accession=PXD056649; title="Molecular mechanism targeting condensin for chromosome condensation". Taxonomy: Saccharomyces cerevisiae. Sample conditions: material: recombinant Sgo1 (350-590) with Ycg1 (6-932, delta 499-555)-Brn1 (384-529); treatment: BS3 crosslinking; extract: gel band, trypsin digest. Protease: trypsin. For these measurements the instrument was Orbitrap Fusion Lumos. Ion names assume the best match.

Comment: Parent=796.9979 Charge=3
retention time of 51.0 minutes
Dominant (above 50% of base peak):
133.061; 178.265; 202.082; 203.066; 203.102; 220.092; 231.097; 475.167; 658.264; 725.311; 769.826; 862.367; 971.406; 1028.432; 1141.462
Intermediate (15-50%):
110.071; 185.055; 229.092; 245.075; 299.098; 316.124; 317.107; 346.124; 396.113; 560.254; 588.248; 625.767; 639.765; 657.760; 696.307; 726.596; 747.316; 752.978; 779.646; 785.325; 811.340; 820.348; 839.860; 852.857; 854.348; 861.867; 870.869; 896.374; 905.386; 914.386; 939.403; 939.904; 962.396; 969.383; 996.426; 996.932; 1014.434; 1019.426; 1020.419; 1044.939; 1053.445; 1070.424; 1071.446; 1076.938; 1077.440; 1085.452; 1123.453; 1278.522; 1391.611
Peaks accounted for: 133.061 = y1 +N, 220.092 = y2 +S, 231.097 = b2 +TE, 346.124 = b3 +D, 475.167 = b4 +E, 588.248 = b5 +I, 725.311 = b6 +H, 854.348 = b7 +E, 969.383 = b8 +D, 1070.424 = b9 +T, 1141.462 = b10 +A, 1278.522 = b11 +H, 639.765 = b11^2, 1391.611 = b12 +L, 696.307 = b12^2, 769.826 = b13^2 +M(ox), 820.348 = b14^2 +T, 870.869 = b15^2 +T, 914.386 = b16^2 +S, 971.406 = b17^2 +N, 1028.432 = b18^2 +N, 1085.452 = b19^2 +N, 202.082 = y2-H2O, 203.066 = y2-NH3, 316.124 = y3-H2O, 317.107 = y3-NH3, 1071.446 = y19-NH3^2, 1123.453 = b10-H2O, 811.340 = b14-H2O^2, 861.867 = b15-H2O^2, 905.386 = b16-H2O^2, 962.396 = b17-H2O^2, 1019.426 = b18-H2O^2, 1076.938 = b19-NH3^2, 203.102 = a2, 560.254 = a5, 229.092 = internal NN, 245.075 = internal ED, 110.071 = imm H, 862.367 = b15-H2O^2 M+1, 1077.440 = b19-NH3^2 M+1
Possible identities: {"TEDEIHEDTAHLM(ox)TTSNNNSN": 0.99}
PTMs: oxidation on M13 | Calculated monoisotopic mass: 2387.9772 Da | Precursor error: -2.2 ppm | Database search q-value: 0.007 | From protein: Shugoshin (SGO1, Q08490) | Protein positions: 450-470 | Taxon: Saccharomyces cerevisiae | Observed mass: 2387.972 Da | Residues the ladder does not order: T1-E2